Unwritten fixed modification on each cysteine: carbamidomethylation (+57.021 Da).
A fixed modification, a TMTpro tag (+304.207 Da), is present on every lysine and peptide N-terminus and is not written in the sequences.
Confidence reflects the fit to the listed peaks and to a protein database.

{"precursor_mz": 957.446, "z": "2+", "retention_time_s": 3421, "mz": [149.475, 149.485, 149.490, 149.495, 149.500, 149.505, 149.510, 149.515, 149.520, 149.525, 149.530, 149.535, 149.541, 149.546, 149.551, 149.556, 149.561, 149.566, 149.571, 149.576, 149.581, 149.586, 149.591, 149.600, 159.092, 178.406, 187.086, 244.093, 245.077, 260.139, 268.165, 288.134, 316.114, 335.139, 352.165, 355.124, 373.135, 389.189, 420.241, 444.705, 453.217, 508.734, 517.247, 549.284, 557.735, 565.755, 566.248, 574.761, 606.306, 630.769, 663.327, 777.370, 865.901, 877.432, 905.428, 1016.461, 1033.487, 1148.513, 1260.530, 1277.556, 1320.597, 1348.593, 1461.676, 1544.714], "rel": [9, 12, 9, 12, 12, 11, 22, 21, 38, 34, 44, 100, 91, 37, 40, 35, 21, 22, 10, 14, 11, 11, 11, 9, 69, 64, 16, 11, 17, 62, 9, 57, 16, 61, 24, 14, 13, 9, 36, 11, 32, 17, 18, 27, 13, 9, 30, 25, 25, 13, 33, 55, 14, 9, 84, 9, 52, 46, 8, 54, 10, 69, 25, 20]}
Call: DEGGNQQDEAITWF - 0.99
PTMs: only the fixed ones | Monoisotopic mass: 1912.8764 Da | Intensity explained: 41% | Bond coverage: 12 of 13 | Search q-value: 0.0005 | Protein match: Bifunctional arginine demethylase and lysyl-hydroxylase JMJD6 (JMJD6, Q6NYC1) | Protein positions: 223-236 | Organism: Homo sapiens | Specificity: one end was not made by the enzyme | Stretches of unproven order: W13-F14
Ions assigned: b6 (905.428); immonium W (159.092); b10 (1348.593); b5 (777.370); b9 (1277.556); b7 (1033.487); b8 (1148.513); b1 (420.241); b4 (663.327); y3 (453.217); b2 (549.284); b3 (606.306); b11 (1461.676); y2 (352.165); b12-H2O (1544.714); int DEA (316.114); int QDE-H2O (355.124); int QDE (373.135); int EGG (244.093); a10 (1320.597); b7-NH3 (1016.461); a6 (877.432); b9-NH3 (1260.530)

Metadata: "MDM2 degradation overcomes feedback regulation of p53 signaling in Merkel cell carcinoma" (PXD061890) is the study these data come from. Derived from Homo sapiens. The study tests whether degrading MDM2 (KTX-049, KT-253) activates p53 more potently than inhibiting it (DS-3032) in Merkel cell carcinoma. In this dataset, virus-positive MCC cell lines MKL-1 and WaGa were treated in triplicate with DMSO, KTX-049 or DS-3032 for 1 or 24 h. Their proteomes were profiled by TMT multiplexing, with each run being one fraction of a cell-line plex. Proteins were proteolysed with trypsin. Mass spectrometer: Orbitrap Fusion Lumos. Fragmentation method: HCD.